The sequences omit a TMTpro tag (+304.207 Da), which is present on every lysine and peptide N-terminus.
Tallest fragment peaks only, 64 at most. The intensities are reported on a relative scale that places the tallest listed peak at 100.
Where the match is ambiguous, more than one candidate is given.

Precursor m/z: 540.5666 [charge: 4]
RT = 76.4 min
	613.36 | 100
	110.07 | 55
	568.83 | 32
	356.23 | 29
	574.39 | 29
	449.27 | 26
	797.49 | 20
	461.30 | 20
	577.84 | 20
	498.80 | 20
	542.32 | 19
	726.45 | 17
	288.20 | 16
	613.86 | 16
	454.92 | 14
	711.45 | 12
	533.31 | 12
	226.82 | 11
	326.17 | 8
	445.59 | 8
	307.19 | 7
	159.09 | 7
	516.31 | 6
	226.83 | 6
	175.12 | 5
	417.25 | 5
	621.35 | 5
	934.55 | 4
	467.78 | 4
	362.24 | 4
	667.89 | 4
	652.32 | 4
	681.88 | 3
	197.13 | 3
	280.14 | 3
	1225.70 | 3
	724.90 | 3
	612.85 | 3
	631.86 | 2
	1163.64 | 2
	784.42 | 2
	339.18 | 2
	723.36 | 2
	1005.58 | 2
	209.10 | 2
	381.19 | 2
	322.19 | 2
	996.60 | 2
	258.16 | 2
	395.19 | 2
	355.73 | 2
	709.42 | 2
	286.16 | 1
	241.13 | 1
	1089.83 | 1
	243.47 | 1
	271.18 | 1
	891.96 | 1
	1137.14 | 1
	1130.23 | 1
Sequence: GVIHWVSAAHALPVEIR
Probability correct: 99%
Modified residues: only the fixed ones; Molecular formula: C94[13C]7H160N26[15N]2O24; Monoisotopic mass: 2158.2336 Da; Error: +1.7 ppm; Matched intensity: 87%; Bonds covered: 16 of 16; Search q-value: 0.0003; Observed mass: 2158.237 Da
Ions assigned:
	613.36 | 100 y5
	110.07 | 55 immonium H
	568.83 | 32 b8-H2O(2+)
	356.23 | 29 b4(2+)
	574.39 | 29 b3
	449.27 | 26 b5(2+)
	797.49 | 20 y7
	461.30 | 20 b2
	577.84 | 20 b8(2+)
	498.80 | 20 b6(2+)
	542.32 | 19 b7(2+)
	726.45 | 17 y6
	288.20 | 16 y2
	613.86 | 16 unknown
	454.92 | 14 b10(3+)
	711.45 | 12 b4
	533.31 | 12 b7-H2O(2+)
	226.82 | 11 unknown
	326.17 | 8 internal PVE
	445.59 | 8 unknown
	307.19 | 7 y5(2+)
	159.09 | 7 immonium W
	516.31 | 6 y4
	226.83 | 6 unknown
	175.12 | 5 y1
	417.25 | 5 y3
	621.35 | 5 unknown
	934.55 | 4 y8
	467.78 | 4 y8(2+)
	362.24 | 4 b1
	667.89 | 4 unknown
	652.32 | 4 unknown
	681.88 | 3 b10(2+)
	197.13 | 3 internal PV
	280.14 | 3 internal AAH
	1225.70 | 3 b9
	724.90 | 3 y13(2+)
	612.85 | 3 unknown
	631.86 | 2 y12(2+)
	1163.64 | 2 unknown
	784.42 | 2 unknown
	339.18 | 2 unknown
	723.36 | 2 unknown
	1005.58 | 2 y9
	209.10 | 2 internal AH
	381.19 | 2 unknown
	322.19 | 2 internal HAL
	996.60 | 2 b6
	258.16 | 2 internal WV-CO
	395.19 | 2 unknown
	355.73 | 2 unknown
	709.42 | 2 y6-NH3
	286.16 | 1 internal WV
	241.13 | 1 unknown
	1089.83 | 1 unknown
	243.47 | 1 unknown
	271.18 | 1 y2-NH3
	891.96 | 1 unknown
	1137.14 | 1 unknown
	1130.23 | 1 unknown

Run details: The digesting enzyme was trypsin. Mass spectrometer used: Orbitrap Fusion Lumos.